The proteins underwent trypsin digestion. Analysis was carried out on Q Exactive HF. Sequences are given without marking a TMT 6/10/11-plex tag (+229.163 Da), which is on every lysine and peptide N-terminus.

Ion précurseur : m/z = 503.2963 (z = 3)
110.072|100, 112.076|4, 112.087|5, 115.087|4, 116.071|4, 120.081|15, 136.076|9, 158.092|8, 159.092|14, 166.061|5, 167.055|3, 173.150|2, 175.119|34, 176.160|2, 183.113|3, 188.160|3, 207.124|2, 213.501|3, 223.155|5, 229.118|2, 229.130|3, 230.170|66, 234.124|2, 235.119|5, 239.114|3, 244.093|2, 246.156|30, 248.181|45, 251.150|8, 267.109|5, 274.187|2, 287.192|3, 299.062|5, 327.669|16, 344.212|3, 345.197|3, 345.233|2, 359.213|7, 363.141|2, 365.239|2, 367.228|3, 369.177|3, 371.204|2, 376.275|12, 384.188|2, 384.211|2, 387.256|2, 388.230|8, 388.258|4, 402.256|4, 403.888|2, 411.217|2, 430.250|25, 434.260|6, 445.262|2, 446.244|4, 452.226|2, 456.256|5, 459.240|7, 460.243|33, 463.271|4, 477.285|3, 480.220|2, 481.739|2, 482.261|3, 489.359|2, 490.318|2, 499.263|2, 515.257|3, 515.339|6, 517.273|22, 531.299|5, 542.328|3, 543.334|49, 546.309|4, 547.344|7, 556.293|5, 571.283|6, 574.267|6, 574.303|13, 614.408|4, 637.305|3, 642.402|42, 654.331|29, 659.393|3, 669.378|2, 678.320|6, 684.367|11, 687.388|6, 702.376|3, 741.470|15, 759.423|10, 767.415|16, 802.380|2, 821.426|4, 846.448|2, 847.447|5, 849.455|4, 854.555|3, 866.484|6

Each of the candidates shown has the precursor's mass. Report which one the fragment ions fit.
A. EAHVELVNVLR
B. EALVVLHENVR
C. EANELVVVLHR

Option B. The counts of b and y ions that match are 3 for A, 15 for B and 3 for C.

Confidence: 99%
Explained peaks: 110.072 (H immonium); 230.170 (whole tag); 543.334 (b3); 642.402 (b4); 175.119 (y1); 654.331 (y5); 430.250 (b2); 517.273 (y4); 327.669 (y5++); 767.415 (y6); 741.470 (b5); 158.092 (y1-NH3); 388.230 (y3); 251.150 (int. LH); 359.213 (b1); 515.339 (a3); 866.484 (y7); 267.109 (int. HE); 112.087 (R-NH3 immonium); 223.155 (int. LH-CO); 614.408 (a4); 402.256 (a2); 849.455 (y7-NH3); 854.555 (b6); 637.305 (y5-NH3); 239.114 (int. HE-CO); 480.220 (int. HENV); 384.211 (y6++); 499.263 (y4-H2O); 371.204 (y3-NH3); 274.187 (y2); 244.093 (int. EN)